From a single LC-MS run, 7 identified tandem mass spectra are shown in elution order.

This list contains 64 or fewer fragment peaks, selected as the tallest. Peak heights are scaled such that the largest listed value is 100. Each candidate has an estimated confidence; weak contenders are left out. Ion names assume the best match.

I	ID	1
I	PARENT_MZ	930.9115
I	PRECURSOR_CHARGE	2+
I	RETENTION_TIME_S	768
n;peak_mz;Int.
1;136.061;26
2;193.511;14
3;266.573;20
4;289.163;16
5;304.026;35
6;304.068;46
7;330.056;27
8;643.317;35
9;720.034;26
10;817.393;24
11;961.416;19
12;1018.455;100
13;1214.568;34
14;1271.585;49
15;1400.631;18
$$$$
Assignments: 289.16 is y3 | 643.32 is y6 | 817.39 is y8 | 961.42 is y10 | 1018.46 is y11 | 1214.57 is y13 | 1271.59 is y14 | 1400.63 is y15
Top hit: GM(+15.99)QQEGPVGGSSSPEQGGR
Assignment confidence: 0.90
Competing matches: none in contention

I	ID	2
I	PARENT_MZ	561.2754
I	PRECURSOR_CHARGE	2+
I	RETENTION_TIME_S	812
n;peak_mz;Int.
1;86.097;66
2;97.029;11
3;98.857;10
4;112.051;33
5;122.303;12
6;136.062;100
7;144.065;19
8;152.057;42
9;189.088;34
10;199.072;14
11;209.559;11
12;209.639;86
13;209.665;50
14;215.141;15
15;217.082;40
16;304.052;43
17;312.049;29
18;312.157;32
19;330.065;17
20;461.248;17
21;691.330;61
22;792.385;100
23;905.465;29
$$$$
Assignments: 86.10 is L/I immonium | 189.09 is a2 | 199.07 is b2-H2O | 215.14 is int(TL) | 217.08 is b2 | 312.16 is b3-H2O | 461.25 is y4 | 691.33 is y6 | 792.39 is y7 | 905.47 is y8
Top hit: DTLTETQSAR
Assignment confidence: 0.90
Competing matches: none in contention

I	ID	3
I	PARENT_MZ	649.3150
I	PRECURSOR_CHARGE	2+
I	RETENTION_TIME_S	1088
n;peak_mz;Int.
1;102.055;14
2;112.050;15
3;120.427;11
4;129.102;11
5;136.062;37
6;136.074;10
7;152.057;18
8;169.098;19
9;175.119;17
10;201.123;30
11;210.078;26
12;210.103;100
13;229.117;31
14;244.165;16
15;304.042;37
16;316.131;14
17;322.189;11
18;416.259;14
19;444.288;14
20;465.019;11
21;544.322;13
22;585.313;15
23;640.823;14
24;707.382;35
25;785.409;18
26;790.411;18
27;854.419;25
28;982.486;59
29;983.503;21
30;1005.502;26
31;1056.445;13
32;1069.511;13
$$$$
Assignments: 102.06 is E immonium | 136.07 is Y immonium | 175.12 is y1 | 201.12 is a2 | 229.12 is b2 | 416.26 is y3 | 544.32 is y4 | 707.38 is y5 | 854.42 is y6 | 982.49 is y7 | 1069.51 is y8
Top hit: VESQM(+15.99)YQQLR
Assignment confidence: 0.99
Competing matches: none in contention

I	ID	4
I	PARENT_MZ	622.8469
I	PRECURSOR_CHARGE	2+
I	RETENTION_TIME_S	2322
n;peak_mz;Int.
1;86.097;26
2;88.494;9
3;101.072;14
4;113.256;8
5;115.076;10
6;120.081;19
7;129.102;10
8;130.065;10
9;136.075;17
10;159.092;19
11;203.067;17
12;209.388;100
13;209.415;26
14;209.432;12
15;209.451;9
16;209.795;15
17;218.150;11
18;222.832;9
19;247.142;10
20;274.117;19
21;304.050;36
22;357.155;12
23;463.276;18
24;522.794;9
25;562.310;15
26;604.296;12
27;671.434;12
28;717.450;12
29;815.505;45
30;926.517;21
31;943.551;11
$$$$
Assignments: 86.10 is L/I immonium | 101.07 is Q immonium | 129.10 is y1-H2O | 203.07 is b2 | 218.15 is y2 | 463.28 is y10-H2O 2+ | 671.43 is y7 | 815.51 is y9 | 926.52 is y10-NH3 | 943.55 is y10
Top hit: SDVQGSGLALVAK
Assignment confidence: 0.90
Competing matches: none in contention

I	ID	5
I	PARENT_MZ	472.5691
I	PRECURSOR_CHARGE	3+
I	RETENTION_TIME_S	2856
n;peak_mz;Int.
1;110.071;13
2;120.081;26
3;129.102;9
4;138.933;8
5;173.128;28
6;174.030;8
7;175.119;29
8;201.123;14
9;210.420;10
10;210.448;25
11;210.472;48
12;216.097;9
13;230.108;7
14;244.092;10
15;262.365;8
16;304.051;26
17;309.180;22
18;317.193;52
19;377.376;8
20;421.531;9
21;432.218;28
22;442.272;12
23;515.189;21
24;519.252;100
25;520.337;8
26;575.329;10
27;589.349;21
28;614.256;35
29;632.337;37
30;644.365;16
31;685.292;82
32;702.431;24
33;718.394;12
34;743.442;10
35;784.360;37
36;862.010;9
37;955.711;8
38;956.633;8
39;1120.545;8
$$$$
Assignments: 110.07 is H immonium | 120.08 is F immonium | 173.13 is int(LS-CO) | 175.12 is y1 | 201.12 is int(LS) | 317.19 is y3 | 432.22 is y4 | 515.19 is b4 | 519.25 is y5 | 614.26 is b5 | 632.34 is y6 | 685.29 is b6 | 784.36 is b7
Top hit: DFDHVAVLSDAAR
Assignment confidence: 0.99
Competing matches: none in contention

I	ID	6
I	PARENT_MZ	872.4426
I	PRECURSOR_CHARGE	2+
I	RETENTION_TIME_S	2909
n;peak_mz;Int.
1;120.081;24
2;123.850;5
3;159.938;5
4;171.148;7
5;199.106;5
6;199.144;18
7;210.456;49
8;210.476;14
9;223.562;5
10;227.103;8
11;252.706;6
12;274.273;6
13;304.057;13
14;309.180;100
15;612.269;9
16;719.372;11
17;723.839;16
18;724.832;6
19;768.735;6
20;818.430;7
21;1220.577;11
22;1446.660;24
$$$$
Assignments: 171.15 is a2 | 199.14 is b2 | 719.37 is y7 | 723.84 is y14 2+ | 818.43 is y8 | 1220.58 is y12 | 1446.66 is y14
Top hit: VVVPEADTDVSVGSVDR
Assignment confidence: 0.90
Competing matches: none in contention

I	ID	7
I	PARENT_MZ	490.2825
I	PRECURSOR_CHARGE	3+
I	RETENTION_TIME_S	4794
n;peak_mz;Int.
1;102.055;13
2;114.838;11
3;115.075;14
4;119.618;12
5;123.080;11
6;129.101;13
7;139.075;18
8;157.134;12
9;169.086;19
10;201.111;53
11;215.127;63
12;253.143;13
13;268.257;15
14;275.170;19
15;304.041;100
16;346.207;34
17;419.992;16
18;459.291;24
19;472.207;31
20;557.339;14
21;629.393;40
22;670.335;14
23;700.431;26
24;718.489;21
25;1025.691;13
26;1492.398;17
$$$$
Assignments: 102.06 is E immonium | 129.10 is y1-H2O | 157.13 is a2 | 275.17 is y3 | 346.21 is y4 | 459.29 is y5 | 629.39 is y7 | 670.34 is b6 | 700.43 is y8
Top hit: LAVQEEVAGLIAGAK
Assignment confidence: 0.90
Competing matches: none in contention

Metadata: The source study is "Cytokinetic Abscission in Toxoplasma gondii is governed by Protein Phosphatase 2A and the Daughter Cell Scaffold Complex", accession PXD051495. Species of origin: Toxoplasma gondii. Proteins were subjected to digestion with trypsin. What were the spectra measured on? Q Exactive HF.